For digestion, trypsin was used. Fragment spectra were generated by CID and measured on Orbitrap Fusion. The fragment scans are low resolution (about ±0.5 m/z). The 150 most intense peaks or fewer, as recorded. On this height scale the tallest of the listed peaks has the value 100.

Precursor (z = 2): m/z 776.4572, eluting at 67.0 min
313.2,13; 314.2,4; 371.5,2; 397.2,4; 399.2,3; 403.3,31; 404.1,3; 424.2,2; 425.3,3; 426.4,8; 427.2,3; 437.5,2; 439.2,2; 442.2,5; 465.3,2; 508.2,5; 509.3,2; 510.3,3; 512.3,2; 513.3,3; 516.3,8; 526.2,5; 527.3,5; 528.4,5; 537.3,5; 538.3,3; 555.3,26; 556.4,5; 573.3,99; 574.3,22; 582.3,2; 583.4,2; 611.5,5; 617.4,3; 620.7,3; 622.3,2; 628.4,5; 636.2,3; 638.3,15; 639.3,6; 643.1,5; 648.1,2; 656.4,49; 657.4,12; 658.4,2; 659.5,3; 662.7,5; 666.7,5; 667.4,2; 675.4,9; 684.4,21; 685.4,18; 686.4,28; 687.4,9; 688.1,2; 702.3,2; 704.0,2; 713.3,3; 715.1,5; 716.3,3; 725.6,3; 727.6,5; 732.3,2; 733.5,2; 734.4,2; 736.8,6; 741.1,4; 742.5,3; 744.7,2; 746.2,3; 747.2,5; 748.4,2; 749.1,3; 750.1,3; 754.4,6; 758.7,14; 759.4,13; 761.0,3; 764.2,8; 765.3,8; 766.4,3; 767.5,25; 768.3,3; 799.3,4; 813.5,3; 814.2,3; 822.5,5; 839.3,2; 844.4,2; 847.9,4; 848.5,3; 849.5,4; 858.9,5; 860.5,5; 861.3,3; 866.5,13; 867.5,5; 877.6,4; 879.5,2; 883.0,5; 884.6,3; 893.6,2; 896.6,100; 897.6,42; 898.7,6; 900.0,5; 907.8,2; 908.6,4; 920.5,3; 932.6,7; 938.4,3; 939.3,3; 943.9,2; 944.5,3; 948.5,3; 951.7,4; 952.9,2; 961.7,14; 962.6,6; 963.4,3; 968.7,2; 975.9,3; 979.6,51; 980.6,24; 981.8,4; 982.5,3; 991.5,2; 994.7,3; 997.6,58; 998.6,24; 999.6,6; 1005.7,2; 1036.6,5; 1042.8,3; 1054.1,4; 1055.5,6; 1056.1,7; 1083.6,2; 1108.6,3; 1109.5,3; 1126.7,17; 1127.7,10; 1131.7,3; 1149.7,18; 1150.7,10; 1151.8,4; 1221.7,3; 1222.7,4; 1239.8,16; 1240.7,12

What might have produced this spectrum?
ALQLETPLIGINNR - almost certain

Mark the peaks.
313.2 [b3]; 403.3 [y3]; 404.1 [y3 isotope]; 426.4 [b4]; 427.2 [b4 isotope]; 516.3 [y4]; 527.3 [a5]; 537.3 [b5-H2O]; 555.3 [b5]; 573.3 [y5]; 574.3 [y5 isotope]; 628.4 [a6]; 638.3 [b6-H2O]; 656.4 [b6]; 657.4 [b6 isotope]; 675.4 [y12-H2O²⁺]; 684.4 [y12²⁺]; 686.4 [y6]; 687.4 [y6 isotope]; 767.5 [precursor-H2O²⁺]; 848.5 [b8-H2O]; 866.5 [b8]; 867.5 [b8 isotope]; 896.6 [y8]; 897.6 [y8 isotope]; 961.7 [b9-H2O]; 979.6 [b9]; 997.6 [y9]; 998.6 [y9 isotope]; 1036.6 [b10]; 1108.6 [y10-H2O]; 1109.5 [y10-H2O isotope]; 1126.7 [y10]; 1127.7 [y10 isotope]; 1131.7 [b11-H2O]; 1149.7 [b11]; 1150.7 [b11 isotope]; 1221.7 [y11-H2O]; 1239.8 [y11]; 1240.7 [y11 isotope]

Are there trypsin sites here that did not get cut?
It has none.